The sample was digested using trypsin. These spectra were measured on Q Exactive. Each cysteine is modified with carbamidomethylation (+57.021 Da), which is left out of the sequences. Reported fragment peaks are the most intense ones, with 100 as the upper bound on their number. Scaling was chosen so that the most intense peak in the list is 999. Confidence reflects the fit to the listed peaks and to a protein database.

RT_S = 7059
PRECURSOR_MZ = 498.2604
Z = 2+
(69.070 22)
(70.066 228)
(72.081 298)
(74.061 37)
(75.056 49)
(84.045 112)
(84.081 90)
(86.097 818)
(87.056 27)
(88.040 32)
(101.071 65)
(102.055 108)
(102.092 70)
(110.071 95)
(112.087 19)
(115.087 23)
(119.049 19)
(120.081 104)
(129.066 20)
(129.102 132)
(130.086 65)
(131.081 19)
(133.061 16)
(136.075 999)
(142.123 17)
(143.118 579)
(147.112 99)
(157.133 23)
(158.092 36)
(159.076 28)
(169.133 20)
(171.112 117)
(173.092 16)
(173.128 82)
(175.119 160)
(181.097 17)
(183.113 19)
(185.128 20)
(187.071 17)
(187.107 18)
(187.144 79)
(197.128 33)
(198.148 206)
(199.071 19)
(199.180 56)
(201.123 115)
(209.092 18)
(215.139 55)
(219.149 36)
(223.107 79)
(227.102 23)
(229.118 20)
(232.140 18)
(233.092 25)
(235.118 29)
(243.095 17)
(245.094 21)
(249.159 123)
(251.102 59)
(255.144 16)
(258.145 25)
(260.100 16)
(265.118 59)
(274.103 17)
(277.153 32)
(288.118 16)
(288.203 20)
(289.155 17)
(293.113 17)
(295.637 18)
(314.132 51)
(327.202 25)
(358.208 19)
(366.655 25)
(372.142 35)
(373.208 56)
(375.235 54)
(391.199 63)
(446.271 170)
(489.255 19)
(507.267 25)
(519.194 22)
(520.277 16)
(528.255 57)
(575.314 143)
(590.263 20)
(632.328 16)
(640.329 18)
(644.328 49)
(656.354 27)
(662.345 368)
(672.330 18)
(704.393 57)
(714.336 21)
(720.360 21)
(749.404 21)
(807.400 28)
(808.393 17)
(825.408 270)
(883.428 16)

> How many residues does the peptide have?
Residue count: 9.

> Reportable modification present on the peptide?
No, none.

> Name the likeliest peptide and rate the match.
GIYSEASLR - 0.99

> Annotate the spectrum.
175.119 is y1, 288.203 is y2, 375.235 is y3, 446.271 is y4, 575.314 is y5, 662.345 is y6, 825.408 is y7, 171.112 is b2, 158.092 is y1-NH3, 358.208 is y3-NH3, 807.400 is y7-H2O, 143.118 is a2, 489.255 is parent-H2O++, 131.081 is internal-AS-CO, 159.076 is internal-AS, 173.128 is internal-SL-CO, 183.113 is internal-SL-H2O, 201.123 is internal-SL, 223.107 is internal-YS-CO, 233.092 is internal-YS-H2O, 249.159 is internal-IY-CO, 251.102 is internal-YS, 277.153 is internal-IY, 288.118 is internal-SEA, 84.045 is imm. E-H2O, 86.097 is imm. L/I, 102.055 is imm. E, 112.087 is imm. R-NH3, 136.075 is imm. Y